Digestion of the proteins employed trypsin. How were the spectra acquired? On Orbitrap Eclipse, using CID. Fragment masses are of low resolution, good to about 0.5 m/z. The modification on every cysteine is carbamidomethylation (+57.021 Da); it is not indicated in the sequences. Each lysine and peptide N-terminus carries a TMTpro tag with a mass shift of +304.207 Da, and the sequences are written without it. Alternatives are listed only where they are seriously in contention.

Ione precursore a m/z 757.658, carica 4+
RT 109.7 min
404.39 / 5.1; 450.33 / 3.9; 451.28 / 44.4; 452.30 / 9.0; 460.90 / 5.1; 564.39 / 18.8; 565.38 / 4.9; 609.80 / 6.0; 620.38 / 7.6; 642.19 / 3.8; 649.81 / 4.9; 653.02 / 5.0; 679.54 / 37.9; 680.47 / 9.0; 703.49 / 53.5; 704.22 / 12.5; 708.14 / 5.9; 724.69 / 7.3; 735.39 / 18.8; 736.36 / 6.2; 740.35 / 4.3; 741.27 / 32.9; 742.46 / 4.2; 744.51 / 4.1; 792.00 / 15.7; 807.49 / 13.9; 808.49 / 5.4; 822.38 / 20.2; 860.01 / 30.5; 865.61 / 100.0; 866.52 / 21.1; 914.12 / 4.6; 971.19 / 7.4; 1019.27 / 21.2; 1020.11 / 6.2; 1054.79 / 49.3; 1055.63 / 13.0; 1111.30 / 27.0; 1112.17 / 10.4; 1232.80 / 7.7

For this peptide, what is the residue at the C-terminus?
Lysine, i.e. K.

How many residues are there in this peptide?
Length: 20 residues.

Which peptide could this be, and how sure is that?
{"FSEAEHWLDYFPPLAIQDLK": "99%"}

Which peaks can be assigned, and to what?
b(11)(2+)	865.61
b(15)(2+)	1054.79
y(1)	451.28
y(3)	679.54
b(16)(2+)	1111.30
b(14)(2+)	1019.27
y(2)	564.39
b(10)(2+)	792.00
y(4)	807.49
y(3) isotope	680.47
b(18)(2+)	1232.80
y(4) isotope	808.49
y(4)(2+)	404.39
y(5)(2+)	460.90
b(8)(2+)	653.02
y(2) isotope	565.38
y(9)(2+)	649.81
b(12)(2+)	914.12